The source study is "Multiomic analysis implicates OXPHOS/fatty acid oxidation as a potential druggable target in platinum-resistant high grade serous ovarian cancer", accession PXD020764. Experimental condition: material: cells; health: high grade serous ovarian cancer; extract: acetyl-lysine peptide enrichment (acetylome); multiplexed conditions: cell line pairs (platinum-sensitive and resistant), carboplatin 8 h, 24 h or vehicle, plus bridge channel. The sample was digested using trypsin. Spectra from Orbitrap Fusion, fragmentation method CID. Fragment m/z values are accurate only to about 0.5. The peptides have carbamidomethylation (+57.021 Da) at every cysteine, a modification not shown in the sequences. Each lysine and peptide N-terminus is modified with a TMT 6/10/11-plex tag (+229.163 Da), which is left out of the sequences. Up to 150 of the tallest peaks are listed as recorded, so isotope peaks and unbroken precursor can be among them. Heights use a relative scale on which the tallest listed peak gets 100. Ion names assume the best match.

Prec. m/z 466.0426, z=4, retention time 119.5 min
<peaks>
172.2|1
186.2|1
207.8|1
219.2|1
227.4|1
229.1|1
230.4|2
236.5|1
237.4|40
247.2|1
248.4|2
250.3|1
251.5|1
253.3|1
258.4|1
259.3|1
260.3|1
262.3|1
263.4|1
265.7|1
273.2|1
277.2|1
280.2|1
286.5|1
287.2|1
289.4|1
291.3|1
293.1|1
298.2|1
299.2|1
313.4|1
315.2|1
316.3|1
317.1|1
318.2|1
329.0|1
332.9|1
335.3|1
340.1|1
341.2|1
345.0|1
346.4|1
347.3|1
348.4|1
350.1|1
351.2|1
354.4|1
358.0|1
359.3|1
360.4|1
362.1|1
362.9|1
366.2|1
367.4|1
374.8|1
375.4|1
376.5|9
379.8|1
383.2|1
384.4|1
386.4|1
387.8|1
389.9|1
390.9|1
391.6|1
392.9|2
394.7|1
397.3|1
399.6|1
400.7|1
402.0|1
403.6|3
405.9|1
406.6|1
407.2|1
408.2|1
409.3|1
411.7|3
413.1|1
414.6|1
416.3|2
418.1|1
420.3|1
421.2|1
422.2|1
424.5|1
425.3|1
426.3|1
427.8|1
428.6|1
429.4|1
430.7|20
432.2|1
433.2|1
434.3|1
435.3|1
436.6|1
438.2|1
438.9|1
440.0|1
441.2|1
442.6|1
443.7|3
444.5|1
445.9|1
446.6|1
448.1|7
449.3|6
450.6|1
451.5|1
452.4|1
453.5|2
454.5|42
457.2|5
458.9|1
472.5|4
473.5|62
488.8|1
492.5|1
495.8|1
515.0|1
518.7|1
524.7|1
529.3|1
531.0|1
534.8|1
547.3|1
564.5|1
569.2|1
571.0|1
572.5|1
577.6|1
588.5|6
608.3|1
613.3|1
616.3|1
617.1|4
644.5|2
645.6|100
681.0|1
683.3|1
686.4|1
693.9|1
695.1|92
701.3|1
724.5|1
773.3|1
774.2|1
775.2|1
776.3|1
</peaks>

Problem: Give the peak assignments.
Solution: 376.5 -> y1+ +K | 473.5 -> y2+ +P | 237.4 -> y2++ | 588.5 -> b8++ | 617.1 -> b9++ +G | 645.6 -> b10++ +G | 695.1 -> b11++ +V

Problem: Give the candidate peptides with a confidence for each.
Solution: RGVLLM[+15.9949]LFGGVPK
Estimated confidence: 98%
Other possibilities: none found

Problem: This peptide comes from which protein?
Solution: DNA replication licensing factor MCM6 (MCM6, Q14566), residues 366 to 378.

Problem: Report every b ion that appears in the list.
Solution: b8, b9, b10 and b11.

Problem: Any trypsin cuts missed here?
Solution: 1, C-terminal to R1.